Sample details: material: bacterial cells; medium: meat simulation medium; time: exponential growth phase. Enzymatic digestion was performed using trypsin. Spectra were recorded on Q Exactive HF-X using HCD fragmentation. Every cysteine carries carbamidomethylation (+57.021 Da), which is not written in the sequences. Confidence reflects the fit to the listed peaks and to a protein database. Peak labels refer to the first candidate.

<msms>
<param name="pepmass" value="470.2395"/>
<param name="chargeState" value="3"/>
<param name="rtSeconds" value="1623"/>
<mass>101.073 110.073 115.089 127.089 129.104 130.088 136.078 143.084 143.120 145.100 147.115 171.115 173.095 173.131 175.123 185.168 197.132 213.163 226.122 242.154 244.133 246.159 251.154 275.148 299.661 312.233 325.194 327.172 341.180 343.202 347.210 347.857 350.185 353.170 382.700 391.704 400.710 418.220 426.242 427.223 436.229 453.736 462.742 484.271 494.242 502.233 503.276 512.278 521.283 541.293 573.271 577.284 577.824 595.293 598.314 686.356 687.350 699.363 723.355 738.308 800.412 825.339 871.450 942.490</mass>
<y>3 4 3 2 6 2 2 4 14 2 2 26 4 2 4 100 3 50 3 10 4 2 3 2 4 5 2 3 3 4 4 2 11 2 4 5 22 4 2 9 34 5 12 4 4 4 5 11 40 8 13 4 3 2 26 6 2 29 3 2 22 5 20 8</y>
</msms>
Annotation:
y(1) +K 147.12
y(5) 502.23
y(6) +A 573.27
y(7) +L 686.36
b(2) +LH 251.15
b(5) +DGA 494.24
b(6) +T 595.29
b(7) +Q 723.36
y(1)-H2O 129.10
y(1)-NH3 130.09
y(2)-NH3 244.13
b(6)-H2O 577.28
imm. Q 101.07
imm. H 110.07
Proposed peptide: LHDGATQLAD[Dehydrated]GSNK - less likely; else LHDGATQLADGS[Dehydrated]NK - less likely